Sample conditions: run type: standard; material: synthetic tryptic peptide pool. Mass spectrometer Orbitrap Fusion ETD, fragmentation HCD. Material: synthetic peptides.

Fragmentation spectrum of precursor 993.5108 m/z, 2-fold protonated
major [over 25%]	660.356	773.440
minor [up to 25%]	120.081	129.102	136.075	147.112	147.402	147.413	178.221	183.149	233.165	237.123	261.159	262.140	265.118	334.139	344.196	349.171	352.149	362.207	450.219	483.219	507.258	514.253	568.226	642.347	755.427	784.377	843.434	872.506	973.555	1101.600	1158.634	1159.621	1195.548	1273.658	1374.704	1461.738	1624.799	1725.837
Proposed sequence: FITYSTDGQTVLPLTSDK
Estimated confidence: confident
Molecular formula: C89H140N20O31
Monoisotopic mass: 1984.9993 Da
Observed mass: 1985.007 Da
Specificity: one end was not made by the enzyme
Order not shown by the fragments: F1-I2, P13-L14
Peaks accounted for:
m/z 120.081: F immonium
m/z 129.102: y1-H2O
m/z 136.075: Y immonium
m/z 147.112: y1
m/z 233.165: a2
m/z 237.123: int TY-CO
m/z 261.159: b2
m/z 262.140: y2
m/z 265.118: int TY
m/z 334.139: int TYS-H2O
m/z 344.196: b3-H2O
m/z 349.171: y3
m/z 352.149: int TYS
m/z 362.207: b3
m/z 450.219: y4
m/z 507.258: b4-H2O
m/z 514.253: int PLTSD
m/z 642.347: y6-H2O
m/z 660.356: y6
m/z 755.427: y7-H2O
m/z 773.440: y7
m/z 872.506: y8
m/z 973.555: y9
m/z 1101.600: y10
m/z 1158.634: y11
m/z 1159.621: y11 isotope
m/z 1195.548: b11-H2O
m/z 1273.658: y12
m/z 1374.704: y13
m/z 1461.738: y14
m/z 1624.799: y15
m/z 1725.837: y16